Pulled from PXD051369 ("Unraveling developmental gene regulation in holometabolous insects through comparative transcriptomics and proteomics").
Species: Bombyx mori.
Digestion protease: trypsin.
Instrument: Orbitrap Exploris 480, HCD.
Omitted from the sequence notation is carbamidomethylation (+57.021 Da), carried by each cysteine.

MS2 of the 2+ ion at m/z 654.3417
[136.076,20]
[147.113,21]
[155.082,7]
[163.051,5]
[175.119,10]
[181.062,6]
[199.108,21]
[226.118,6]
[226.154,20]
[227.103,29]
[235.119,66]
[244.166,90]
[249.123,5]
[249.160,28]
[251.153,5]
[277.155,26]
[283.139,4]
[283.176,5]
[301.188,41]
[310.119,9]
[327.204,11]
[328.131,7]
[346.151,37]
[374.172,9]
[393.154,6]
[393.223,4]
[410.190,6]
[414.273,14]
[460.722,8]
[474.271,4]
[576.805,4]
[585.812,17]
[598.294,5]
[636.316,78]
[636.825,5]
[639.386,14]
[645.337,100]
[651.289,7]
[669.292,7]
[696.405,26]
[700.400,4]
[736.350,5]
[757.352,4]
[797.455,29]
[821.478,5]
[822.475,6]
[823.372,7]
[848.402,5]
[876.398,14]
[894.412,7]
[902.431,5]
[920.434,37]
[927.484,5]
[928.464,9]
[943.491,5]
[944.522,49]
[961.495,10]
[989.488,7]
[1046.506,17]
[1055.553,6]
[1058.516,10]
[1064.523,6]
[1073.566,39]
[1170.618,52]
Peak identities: 147.11 = y1 +K | 244.17 = y2 +P | 301.19 = y3 +G | 414.27 = y4 +L | 639.39 = y6 +PQ | 696.41 = y7 +G | 797.46 = y8 +T | 944.52 = y9 +F | 1073.57 = y10 +E | 1170.62 = y11 +P | 585.81 = y11++ | 235.12 = b2 +HP | 894.41 = b8 | 1064.52 = b10 +LG | 226.15 = y2-H2O | 283.18 = y3-H2O | 1055.55 = y10-H2O | 576.81 = y11-H2O++ | 346.15 = b3-H2O | 651.29 = b6-H2O | 876.40 = b8-H2O | 989.49 = b9-H2O | 1046.51 = b10-H2O | 645.34 = precursor-H2O++ | 155.08 = internal-GP | 199.11 = internal-PE-CO | 226.12 = internal-PQ | 227.10 = internal-PE | 249.12 = internal-FT | 283.14 = internal-GPQ | 374.17 = internal-PEF
Likeliest peptide: HPEFTGPQLGPK
Certainty: 99%
PTMs: none; Molecular formula: C60H90N16O17; Error: +1.4 ppm; Explained intensity: 68%; Bonds covered: 10 of 11; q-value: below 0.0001; From protein: Calponin-homology (CH) domain-containing protein (101738621, A0A8R2AJ40); Organism: Bombyx mori; Observed mass: 1306.669 Da; Stretches of unproven order: P7-Q8